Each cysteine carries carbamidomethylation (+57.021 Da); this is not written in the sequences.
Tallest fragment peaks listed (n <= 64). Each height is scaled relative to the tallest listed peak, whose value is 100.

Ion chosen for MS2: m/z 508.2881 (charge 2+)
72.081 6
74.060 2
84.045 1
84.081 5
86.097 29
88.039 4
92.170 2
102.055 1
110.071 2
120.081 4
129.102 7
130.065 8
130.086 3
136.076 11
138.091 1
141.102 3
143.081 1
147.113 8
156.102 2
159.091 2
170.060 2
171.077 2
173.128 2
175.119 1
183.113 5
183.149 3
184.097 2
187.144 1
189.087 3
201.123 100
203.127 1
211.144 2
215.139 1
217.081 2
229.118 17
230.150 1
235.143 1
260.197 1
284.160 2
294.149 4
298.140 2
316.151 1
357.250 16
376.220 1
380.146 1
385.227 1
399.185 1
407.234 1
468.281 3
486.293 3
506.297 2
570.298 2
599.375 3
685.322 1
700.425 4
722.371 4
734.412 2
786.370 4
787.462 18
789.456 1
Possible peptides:
  DLSTIEPLK - 65%
  DISTLEPLK - 30%
Measured neutral mass: 1014.562 Da
What each peak is for the first candidate: 147.113 y1 | 260.197 y2 | 357.250 y3 | 486.293 y4 | 599.375 y5 | 700.425 y6 | 787.462 y7 | 229.118 b2 | 316.151 b3 | 129.102 y1-18 | 130.086 y1-17 | 468.281 y4-18 | 385.227 y7-18^2+ | 298.140 b3-18 | 399.185 b4-18 | 88.039 a1 | 201.123 a2 | 171.077 internal ST-18 | 183.149 internal PL-28 | 187.144 internal TI-28 | 189.087 internal ST | 211.144 internal PL | 215.139 internal TI | 74.060 Imm-T | 84.045 Imm-E-18 | 84.081 Imm-K-17 | 86.097 Imm-L/I | 102.055 Imm-E

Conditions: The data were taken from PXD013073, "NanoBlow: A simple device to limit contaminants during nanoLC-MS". The analysed material came from Mus musculus. Sample details: material: brain tryptic digest; dose: 100 ng peptide injected. The proteins had been digested by trypsin. Data were collected with HCD fragmentation on Q Exactive.